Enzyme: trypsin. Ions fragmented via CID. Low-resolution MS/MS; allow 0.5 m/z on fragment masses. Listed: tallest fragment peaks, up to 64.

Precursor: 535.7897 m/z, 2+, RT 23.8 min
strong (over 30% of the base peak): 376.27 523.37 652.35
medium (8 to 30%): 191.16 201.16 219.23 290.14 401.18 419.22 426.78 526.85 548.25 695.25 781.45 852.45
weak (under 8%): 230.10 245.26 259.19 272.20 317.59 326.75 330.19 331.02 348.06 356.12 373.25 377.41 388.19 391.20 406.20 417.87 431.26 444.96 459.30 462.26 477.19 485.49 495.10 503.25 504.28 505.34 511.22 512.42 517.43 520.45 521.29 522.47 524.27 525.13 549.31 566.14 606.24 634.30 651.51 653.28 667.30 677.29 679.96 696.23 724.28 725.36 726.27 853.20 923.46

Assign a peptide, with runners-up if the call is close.
FAAEEFK[TMT6plex], secure

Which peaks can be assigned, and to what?
523.37: y2, 376.27: y1, 652.35: y3, 781.45: y4, 695.25: b6, 426.78: y5++, 419.22: b4, 548.25: b5, 852.45: y5, 526.85: p-H2O++, 219.23: b2, 201.16: b2-H2O, 290.14: b3, 401.18: b4-H2O, 191.16: a2, 653.28: y3 iso1, 667.30: a6, 524.27: y2 iso1, 696.23: b6 iso1, 677.29: b6-H2O, 505.34: y2-H2O, 377.41: y1 iso1, 462.26: y6++, 549.31: b5 iso1

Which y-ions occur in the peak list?
y1, y2, y3, y4, y5 and y6.

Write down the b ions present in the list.
b2, b3, b4, b5 and b6.

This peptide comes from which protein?
Ubiquitin-fold modifier 1 (UFM1, P61960, Homo sapiens), residues 35 to 41; it is shared, with other genes numbering 1.

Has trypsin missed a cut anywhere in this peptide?
None were missed.